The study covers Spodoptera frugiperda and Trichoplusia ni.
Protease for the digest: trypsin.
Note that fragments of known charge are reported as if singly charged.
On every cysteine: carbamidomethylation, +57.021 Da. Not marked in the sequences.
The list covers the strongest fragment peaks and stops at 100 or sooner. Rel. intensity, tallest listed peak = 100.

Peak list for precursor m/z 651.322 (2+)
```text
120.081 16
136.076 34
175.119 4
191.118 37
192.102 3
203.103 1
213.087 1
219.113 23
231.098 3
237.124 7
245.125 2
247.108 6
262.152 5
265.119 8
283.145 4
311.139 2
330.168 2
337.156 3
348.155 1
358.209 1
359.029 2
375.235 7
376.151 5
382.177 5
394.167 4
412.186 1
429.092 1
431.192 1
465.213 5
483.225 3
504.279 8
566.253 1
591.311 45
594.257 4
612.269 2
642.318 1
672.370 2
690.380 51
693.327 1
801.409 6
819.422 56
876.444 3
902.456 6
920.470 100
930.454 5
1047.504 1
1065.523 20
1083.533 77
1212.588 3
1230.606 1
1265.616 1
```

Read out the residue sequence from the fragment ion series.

The precursor ion at m/z 651.322 carries charge 2+, so its neutral mass is 1300.629 Da.

y ions: C-terminus first, starting mass water plus a proton (19.018):
y1 175.119: +156.101 = R
y2 262.152: +87.033 = S
y3 375.235: +113.083 = L/I
y4 504.279: +129.044 = E
y5 591.311: +87.032 = S
y6 690.380: +99.069 = V
y7 819.422: +129.042 = E
y8 920.470: +101.048 = T
y9 1083.533: +163.063 = Y
y10 1230.606: +147.073 = F
Remainder from the last y ion to MH+: 71.03 = A

b-ion ladder, read starting at the N-terminus, from a single proton (1.007):
b2 219.113: +218.106 = possibly A + F (order not shown)
b3 382.177: +163.064 = Y
b4 483.225: +101.048 = T
b5 612.269: +129.044 = E

AFYTEVSELSR matches; calculated mass 1300.630 Da. The mass differences alone cannot distinguish L from I.

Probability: 99%
Identified fragments:
120.08 immonium F
136.08 immonium Y
175.12 y1
191.12 a2
203.10 internal-TE-28
213.09 internal-TE-18
219.11 b2
231.10 internal-TE
237.12 internal-YT-28
245.13 y2-17
247.11 internal-YT-18
262.15 y2
265.12 internal-YT
283.15 internal-FY-28
311.14 internal-FY
330.17 internal-TEV
358.21 y3-17
375.24 y3
382.18 b3
412.19 internal-FYT
465.21 b4-18
483.23 b4
504.28 y4
591.31 y5
594.26 b5-18
612.27 b5
642.32 precursor-18(2+)
672.37 y6-18
690.38 y6
693.33 b6-18
801.41 y7-18
819.42 y7
902.46 y8-18
920.47 y8
1065.52 y9-18
1083.53 y9
1212.59 y10-18
1230.61 y10